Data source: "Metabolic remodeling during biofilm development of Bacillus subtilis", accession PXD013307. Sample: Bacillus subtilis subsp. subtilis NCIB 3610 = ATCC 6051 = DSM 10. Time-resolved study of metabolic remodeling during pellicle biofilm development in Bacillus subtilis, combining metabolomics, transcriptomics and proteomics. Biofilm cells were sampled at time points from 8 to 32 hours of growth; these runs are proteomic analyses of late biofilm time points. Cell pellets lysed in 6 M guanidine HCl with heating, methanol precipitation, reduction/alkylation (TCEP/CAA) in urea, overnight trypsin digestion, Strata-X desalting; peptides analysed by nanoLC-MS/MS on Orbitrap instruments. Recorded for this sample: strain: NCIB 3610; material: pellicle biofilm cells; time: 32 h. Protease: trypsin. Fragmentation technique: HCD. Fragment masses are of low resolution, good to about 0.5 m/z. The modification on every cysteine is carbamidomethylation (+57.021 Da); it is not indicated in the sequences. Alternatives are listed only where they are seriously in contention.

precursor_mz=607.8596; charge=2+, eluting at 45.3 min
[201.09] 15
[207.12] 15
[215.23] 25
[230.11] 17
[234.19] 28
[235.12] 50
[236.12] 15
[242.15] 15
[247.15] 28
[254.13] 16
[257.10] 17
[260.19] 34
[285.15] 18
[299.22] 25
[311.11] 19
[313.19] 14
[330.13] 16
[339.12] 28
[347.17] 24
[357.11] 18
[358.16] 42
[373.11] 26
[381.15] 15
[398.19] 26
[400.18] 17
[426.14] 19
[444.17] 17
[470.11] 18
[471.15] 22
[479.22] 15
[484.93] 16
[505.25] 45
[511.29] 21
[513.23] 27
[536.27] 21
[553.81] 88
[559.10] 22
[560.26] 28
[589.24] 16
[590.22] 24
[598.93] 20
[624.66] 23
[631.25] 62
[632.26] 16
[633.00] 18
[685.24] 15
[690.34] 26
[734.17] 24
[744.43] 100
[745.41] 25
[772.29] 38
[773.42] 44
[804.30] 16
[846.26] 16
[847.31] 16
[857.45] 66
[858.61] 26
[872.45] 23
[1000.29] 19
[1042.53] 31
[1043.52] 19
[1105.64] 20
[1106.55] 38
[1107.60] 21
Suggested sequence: TAGQILANVLSK
Probability: 99%
Molecular formula: C53H95N15O17
Monoisotopic mass: 1213.7030 Da
Error: +1.3 ppm
Explained intensity: 32%
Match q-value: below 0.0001
From protein: Dipicolinate synthase subunit A (dpaA, Q04809)
Protein's organism: Bacillus subtilis
Neutral mass: 1213.705 Da
Fragment ions:
[201.09] 15 unassigned
[207.12] 15 unassigned
[215.23] 25 unassigned
[230.11] 17 b3
[234.19] 28 y2
[235.12] 50 unassigned
[236.12] 15 unassigned
[242.15] 15 unassigned
[247.15] 28 unassigned
[254.13] 16 unassigned
[257.10] 17 unassigned
[260.19] 34 unassigned
[285.15] 18 unassigned
[299.22] 25 unassigned
[311.11] 19 unassigned
[313.19] 14 unassigned
[330.13] 16 a4 or y3-NH3
[339.12] 28 unassigned
[347.17] 24 y3
[357.11] 18 unassigned
[358.16] 42 b4
[373.11] 26 unassigned
[381.15] 15 unassigned
[398.19] 26 unassigned
[400.18] 17 unassigned
[426.14] 19 unassigned
[444.17] 17 unassigned
[470.11] 18 unassigned
[471.15] 22 b5
[479.22] 15 unassigned
[484.93] 16 unassigned
[505.25] 45 unassigned
[511.29] 21 unassigned
[513.23] 27 unassigned
[536.27] 21 unassigned
[553.81] 88 unassigned
[559.10] 22 unassigned
[560.26] 28 y5
[589.24] 16 unassigned
[590.22] 24 unassigned
[598.93] 20 parent-H2O^2
[624.66] 23 unassigned
[631.25] 62 y6
[632.26] 16 y6 isotope
[633.00] 18 unassigned
[685.24] 15 unassigned
[690.34] 26 unassigned
[734.17] 24 unassigned
[744.43] 100 y7
[745.41] 25 y7 isotope
[772.29] 38 unassigned
[773.42] 44 unassigned
[804.30] 16 unassigned
[846.26] 16 unassigned
[847.31] 16 unassigned
[857.45] 66 y8
[858.61] 26 y8 isotope
[872.45] 23 unassigned
[1000.29] 19 unassigned
[1042.53] 31 y10
[1043.52] 19 y10 isotope
[1105.64] 20 unassigned
[1106.55] 38 unassigned
[1107.60] 21 unassigned